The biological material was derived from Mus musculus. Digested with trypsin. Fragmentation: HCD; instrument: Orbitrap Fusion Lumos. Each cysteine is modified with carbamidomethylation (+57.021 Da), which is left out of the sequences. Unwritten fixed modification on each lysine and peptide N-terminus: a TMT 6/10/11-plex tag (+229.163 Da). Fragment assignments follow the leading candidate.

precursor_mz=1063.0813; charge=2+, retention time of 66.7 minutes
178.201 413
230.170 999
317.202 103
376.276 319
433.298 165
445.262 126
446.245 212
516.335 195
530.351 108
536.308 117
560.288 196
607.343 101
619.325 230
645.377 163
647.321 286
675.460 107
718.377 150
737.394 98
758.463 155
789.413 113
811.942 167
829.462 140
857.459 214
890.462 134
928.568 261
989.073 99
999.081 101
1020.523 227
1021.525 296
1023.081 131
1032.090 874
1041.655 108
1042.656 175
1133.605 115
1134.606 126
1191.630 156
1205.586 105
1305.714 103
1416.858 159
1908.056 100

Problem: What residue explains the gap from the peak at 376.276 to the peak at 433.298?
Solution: They sit 57.022 apart, and that matches glycine (G) (residue mass 57.021).

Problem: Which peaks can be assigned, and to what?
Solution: 376.276 -> y1, 433.298 -> y2, 317.202 -> b1, 446.245 -> b2, 560.288 -> b3, 647.321 -> b4, 857.459 -> b6, 1020.523 -> b7, 1133.605 -> b8, 516.335 -> y3-CH4SO, 645.377 -> y4-CH4SO, 758.463 -> y5-CH4SO, 928.568 -> y7-CH4SO, 1041.655 -> y8-CH4SO, 619.325 -> a4, 829.462 -> a6, 230.170 -> cleaved tag, 1134.606 -> b8 M+1

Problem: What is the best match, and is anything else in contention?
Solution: SENSPLYIGILEM[+15.9949]GK [confident]
Probable co-eluting peptide: TNLCATWEALEACK [z=2] - 445.262 -> b2, 536.308 -> y2, 607.343 -> y3, 718.377 -> b4, 789.413 -> b5, 890.462 -> b6, 1205.586 -> b8